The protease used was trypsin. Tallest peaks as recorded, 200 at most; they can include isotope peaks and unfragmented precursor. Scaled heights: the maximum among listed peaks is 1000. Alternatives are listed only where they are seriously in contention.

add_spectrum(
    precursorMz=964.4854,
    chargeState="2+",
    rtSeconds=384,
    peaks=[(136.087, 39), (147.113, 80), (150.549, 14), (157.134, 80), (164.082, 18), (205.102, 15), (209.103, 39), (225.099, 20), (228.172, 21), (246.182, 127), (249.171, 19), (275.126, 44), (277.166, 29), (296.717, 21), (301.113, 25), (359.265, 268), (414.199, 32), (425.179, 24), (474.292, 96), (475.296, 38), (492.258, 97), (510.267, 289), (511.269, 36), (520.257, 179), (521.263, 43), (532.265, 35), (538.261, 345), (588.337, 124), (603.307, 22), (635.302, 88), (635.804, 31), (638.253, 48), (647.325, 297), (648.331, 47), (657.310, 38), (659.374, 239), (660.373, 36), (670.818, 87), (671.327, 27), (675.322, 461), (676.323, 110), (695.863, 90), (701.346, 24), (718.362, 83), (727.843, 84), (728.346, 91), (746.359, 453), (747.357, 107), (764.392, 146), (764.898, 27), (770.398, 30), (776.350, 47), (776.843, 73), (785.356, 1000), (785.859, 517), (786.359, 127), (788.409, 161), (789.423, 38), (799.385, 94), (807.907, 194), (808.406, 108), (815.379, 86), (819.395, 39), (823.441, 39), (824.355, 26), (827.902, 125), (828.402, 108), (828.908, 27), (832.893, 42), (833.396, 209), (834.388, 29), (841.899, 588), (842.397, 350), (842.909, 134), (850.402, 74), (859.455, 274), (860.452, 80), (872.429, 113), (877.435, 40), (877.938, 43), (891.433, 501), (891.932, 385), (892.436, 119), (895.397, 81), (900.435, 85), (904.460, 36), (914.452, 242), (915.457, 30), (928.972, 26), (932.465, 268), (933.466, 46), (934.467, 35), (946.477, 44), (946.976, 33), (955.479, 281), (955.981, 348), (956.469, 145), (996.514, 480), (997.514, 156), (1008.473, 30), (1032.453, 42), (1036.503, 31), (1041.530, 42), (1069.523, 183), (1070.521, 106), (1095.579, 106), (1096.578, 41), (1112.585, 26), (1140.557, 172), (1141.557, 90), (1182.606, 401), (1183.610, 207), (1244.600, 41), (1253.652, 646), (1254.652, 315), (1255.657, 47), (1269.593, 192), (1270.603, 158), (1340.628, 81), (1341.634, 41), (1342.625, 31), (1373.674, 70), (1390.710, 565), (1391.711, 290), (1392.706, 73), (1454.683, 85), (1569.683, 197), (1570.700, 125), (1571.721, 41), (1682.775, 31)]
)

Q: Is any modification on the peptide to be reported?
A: No reportable modification.

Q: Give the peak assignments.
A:
147.11 y1
157.13 a2
209.10 int(HA)
225.10 int(SH)
228.17 y2-H2O
246.18 y2
275.13 int(HH)
301.11 int(AND)
359.27 y3
414.20 int(ANDL)
474.29 y4
475.30 y4 M+1
510.27 a5
511.27 a5 M+1
520.26 b5-H2O
521.26 b5-H2O M+1
538.26 b5
588.34 y5
635.30 b12^2
635.80 b12^2 M+1
647.33 a6
648.33 a6 M+1
657.31 b6-H2O
659.37 y6
660.37 y6 M+1
670.82 b13^2
675.32 b6
676.32 b6 M+1
695.86 y13^2
718.36 a7
727.84 b14^2
728.35 b7-H2O
746.36 b7
747.36 b7 M+1
764.39 y14^2
764.90 y14^2 M+1
770.40 y7-H2O
776.35 b15-H2O^2
776.84 b15-NH3^2
785.36 b15^2
785.86 b15^2 M+1
786.36 b15^2 M+2
788.41 y7
799.39 y15-NH3^2
807.91 y15^2
808.41 y15^2 M+1
815.38 b8-H2O
832.89 b16-H2O^2
833.40 b8
841.90 b16^2
842.40 b16^2 M+1
859.46 y8
860.45 y8 M+1
872.43 y16^2
891.43 b17^2
891.93 b17^2 M+1
892.44 b17^2 M+2
904.46 a9
914.45 b9-H2O
915.46 b9-H2O M+1
928.97 y17^2
932.47 b9
933.47 b9 M+1
934.47 b9 M+2
955.48 precursor-H2O^2
955.98 precursor-H2O^2 M+1
996.51 y9
997.51 y9 M+1
1041.53 a10
1069.52 b10
1070.52 b10 M+1
1095.58 y10
1096.58 y10 M+1
1140.56 b11
1141.56 b11 M+1
1182.61 y11
1183.61 y11 M+1
1253.65 y12
1254.65 y12 M+1
1255.66 y12 M+2
1269.59 b12
1270.60 b12 M+1
1340.63 b13
1341.63 b13 M+1
1373.67 y13-NH3
1390.71 y13
1391.71 y13 M+1
1392.71 y13 M+2
1454.68 b14
1682.78 b16

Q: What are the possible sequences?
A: ALESHHASVHAEANDLVK [almost certain]

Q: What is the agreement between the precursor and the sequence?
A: The expected m/z is 964.4847, making the error +0.8 ppm.